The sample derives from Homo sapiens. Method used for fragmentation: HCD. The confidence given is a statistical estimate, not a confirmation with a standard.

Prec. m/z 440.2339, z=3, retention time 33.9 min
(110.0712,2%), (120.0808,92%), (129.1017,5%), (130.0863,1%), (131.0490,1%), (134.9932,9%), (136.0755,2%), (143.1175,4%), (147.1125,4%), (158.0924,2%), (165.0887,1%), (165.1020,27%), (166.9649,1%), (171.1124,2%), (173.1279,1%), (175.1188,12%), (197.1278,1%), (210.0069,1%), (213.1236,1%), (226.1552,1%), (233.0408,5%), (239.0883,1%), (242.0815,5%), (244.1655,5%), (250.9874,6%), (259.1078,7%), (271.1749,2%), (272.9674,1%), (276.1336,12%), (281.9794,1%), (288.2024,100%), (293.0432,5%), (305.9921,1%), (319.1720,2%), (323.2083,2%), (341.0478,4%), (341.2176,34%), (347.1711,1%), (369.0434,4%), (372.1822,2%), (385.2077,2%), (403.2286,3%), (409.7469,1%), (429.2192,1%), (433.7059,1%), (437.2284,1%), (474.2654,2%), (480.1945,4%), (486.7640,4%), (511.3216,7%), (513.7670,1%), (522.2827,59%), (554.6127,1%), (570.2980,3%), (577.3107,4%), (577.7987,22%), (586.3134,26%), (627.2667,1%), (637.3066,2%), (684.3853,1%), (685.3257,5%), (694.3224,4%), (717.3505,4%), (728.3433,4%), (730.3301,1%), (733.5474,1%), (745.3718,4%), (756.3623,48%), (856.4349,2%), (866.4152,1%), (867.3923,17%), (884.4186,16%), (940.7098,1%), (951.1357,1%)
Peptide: FQAVRNEADLR (99%)
Mods: none
Chemical formula: C56H91N19O18
Explained intensity: 58%
Residues whose order the peaks leave open: N6-E7
Labelled peaks: y2 288.20 | imm. F 120.08 | y9²⁺ 522.28 | y10²⁺ 586.31 | y10-NH3²⁺ 577.80 | y1 175.12 | b2 276.13 | b2-NH3 259.11 | int(AV-CO) 143.12 | y10-H2O²⁺ 577.31 | y6 717.35 | y8²⁺ 486.76 | y3 403.23 | a3 319.17 | y4 474.27 | int(AV) 171.11 | y2-NH3 271.17 | y1-NH3 158.09 | y7²⁺ 437.23 | b3 347.17 | y9-NH3²⁺ 513.77